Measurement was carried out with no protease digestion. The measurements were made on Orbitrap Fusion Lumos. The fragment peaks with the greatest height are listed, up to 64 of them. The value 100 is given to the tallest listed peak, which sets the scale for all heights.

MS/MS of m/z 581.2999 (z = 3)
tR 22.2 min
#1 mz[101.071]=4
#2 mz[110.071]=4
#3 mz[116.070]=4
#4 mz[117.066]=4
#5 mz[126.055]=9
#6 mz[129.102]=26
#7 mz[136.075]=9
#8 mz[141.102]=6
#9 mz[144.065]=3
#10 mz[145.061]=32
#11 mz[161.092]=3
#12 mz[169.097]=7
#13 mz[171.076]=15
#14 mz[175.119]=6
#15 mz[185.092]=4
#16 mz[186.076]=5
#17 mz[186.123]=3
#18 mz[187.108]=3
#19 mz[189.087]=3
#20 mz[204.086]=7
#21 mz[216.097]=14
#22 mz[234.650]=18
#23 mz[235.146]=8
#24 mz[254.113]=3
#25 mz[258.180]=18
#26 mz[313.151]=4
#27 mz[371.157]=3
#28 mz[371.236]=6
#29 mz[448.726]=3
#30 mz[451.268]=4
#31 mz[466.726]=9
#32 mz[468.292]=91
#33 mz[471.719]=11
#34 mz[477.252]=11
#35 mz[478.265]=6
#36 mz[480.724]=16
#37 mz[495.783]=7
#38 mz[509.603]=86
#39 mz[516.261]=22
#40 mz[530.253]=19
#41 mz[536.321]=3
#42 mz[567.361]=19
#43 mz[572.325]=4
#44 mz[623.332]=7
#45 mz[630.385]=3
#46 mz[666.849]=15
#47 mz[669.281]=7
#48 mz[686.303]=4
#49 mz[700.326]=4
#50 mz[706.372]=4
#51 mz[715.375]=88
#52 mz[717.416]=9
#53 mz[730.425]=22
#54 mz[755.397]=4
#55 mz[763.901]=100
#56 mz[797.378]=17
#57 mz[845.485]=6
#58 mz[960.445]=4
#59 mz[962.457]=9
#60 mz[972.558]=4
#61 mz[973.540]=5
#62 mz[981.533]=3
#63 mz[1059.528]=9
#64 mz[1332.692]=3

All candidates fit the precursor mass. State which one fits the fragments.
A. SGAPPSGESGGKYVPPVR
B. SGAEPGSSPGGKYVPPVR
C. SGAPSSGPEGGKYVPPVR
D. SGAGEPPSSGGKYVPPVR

Answer: A, SGAPPSGESGGKYVPPVR. A count of matched b and y ions gives 16 for A, 11 for B, 13 for C and 11 for D.

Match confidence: 99%
Assignments: 763.901 y15++, 468.292 y4, 715.375 y14++, 509.603 y15+++, 145.061 b2, 730.425 y6, 567.361 y5, 234.650 y4++, 666.849 y13++, 216.097 b3, 136.075 immonium Y, 623.332 y12++, 169.097 int. AP, 141.102 int. AP-CO, 175.119 y1, 371.236 y3, 972.558 y9, 117.066 a2, 451.268 y4-NH3, 313.151 b4, 706.372 y14-H2O++, 185.092 int. PS, 371.157 int. PSGE, 186.123 y3++, 1332.692 y13